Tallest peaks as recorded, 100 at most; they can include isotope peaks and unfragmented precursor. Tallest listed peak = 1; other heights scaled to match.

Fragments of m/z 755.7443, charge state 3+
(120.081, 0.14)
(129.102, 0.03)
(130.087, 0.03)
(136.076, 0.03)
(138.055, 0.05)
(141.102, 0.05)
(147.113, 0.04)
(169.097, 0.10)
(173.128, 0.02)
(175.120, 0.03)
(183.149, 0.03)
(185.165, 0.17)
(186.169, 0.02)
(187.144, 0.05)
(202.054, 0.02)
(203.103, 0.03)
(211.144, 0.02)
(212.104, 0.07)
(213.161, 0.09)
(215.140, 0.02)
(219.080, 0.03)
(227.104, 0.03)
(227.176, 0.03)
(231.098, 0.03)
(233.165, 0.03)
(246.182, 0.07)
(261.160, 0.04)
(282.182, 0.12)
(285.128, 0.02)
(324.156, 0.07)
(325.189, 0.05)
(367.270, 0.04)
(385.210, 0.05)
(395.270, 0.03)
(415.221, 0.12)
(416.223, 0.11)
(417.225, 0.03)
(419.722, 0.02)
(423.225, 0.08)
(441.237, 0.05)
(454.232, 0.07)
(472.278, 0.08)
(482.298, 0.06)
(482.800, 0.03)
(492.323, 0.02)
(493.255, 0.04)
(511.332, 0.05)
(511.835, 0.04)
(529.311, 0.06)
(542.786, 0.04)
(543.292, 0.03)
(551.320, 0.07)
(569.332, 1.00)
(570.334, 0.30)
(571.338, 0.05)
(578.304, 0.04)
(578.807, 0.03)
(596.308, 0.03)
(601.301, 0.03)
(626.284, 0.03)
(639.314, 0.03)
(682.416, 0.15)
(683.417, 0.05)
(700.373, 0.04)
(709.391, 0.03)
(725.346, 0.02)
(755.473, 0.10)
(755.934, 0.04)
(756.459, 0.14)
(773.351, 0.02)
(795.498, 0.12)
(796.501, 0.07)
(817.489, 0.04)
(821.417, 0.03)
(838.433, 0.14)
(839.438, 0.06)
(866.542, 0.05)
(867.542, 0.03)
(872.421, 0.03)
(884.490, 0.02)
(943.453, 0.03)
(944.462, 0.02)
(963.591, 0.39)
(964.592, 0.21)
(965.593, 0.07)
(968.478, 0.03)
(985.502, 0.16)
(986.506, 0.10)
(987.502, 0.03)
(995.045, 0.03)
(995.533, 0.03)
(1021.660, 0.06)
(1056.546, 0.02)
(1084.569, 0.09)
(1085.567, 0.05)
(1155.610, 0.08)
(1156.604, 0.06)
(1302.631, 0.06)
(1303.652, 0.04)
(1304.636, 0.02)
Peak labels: 147.11 y1, 246.18 y2, 472.28 y4, 569.33 y5, 682.42 y6, 795.50 y7, 866.54 y8, 963.59 y9, 482.30 y9²⁺, 213.16 b2, 385.21 b4, 596.31 b6, 709.39 b7, 838.43 b8, 985.50 b9, 1084.57 b10, 1155.61 b11, 129.10 y1-H2O, 130.09 y1-NH3, 551.32 y5-H2O, 968.48 b9-NH3, 185.17 a2, 141.10 int. PA-CO, 169.10 int. PA, 183.15 int. LP-CO, 211.14 int. LP, 212.10 int. PN, 219.08 int. AM(+15.99), 227.10 int. PE, 227.18 int. LL, 282.18 int. PAL, 324.16 int. PPE, 325.19 int. PNL, 395.27 int. PALL, 423.23 int. PPEV, 454.23 int. PNLE, 492.32 int. PALLP, 601.30 int. PNLEF, 700.37 int. PNLEFV, 120.08 imm(F), 186.17 a2 isotope, 482.80 y9²⁺ isotope, 570.33 y5 isotope, 571.34 y5 2nd isotope, 683.42 y6 isotope, 796.50 y7 isotope, 839.44 b8 isotope, 867.54 y8 isotope, 964.59 y9 isotope, 965.59 y9 2nd isotope, 986.51 b9 isotope, 987.50 b9 2nd isotope, 1085.57 b10 isotope
Leading candidate: LVGDPNLEFVAM(+15.99)PALLPPEVK [99%]
Elemental formula: C105H169N23O30S
Measured neutral mass: 2264.211 Da
Residues whose order the peaks leave open: L1-V2, G3-D4, P5-N6, P18-E19

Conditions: The sample was prepared from Drosophila melanogaster. Sample conditions: strain: Schneider 2 (S2) cells; material: cultured cells; medium: Sf-900II serum-free medium. The protease here was trypsin.